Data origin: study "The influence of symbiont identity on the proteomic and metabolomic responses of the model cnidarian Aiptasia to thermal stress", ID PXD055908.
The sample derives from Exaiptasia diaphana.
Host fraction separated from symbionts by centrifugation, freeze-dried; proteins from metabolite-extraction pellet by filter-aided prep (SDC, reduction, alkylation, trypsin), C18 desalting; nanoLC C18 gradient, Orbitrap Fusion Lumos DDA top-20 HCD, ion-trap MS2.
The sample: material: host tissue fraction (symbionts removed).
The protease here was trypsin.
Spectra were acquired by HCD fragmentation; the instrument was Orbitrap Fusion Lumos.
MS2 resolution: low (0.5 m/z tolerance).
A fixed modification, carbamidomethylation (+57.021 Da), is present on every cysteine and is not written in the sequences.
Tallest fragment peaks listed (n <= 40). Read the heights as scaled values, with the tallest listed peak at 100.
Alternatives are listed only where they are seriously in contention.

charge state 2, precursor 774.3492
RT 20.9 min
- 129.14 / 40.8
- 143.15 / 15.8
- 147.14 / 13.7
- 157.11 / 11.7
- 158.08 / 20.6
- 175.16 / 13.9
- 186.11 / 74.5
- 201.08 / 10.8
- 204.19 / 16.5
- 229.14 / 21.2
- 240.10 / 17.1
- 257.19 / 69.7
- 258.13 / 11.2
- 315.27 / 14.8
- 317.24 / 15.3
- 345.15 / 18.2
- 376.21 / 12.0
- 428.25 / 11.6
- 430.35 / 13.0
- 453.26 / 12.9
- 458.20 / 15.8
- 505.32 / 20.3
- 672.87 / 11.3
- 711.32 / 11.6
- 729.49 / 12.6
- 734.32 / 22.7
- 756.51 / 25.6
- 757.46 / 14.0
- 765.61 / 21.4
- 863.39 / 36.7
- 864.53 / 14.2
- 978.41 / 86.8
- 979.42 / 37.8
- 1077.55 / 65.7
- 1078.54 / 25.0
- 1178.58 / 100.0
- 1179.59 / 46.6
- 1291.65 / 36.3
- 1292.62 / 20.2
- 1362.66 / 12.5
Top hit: NAALTVDENDENSR
Reliability: near certain, 99%
Next best: n/a
Mass error: -1.4 ppm
Bond coverage: 10 of 13
Organism: Exaiptasia diaphana
Neutral mass: 1546.684 Da
Ion assignments:
175.16 → y(1) +R
376.21 → y(3) +NS
505.32 → y(4) +E
734.32 → y(6) +ND
863.39 → y(7) +E
978.41 → y(8) +D
1077.55 → y(9) +V
1178.58 → y(10) +T
1291.65 → y(11) +L
1362.66 → y(12) +A
186.11 → b(2) +NA
257.19 → b(3) +A
157.11 → y(1)-H2O
672.87 → y(12)-H2O^2
240.10 → b(3)-NH3
453.26 → b(5)-H2O
229.14 → a(3)
158.08 → a(2) or y(1)-NH3
765.61 → precursor-H2O^2
864.53 → y(7) 13C
979.42 → y(8) 13C
1078.54 → y(9) 13C
1179.59 → y(10) 13C
1292.62 → y(11) 13C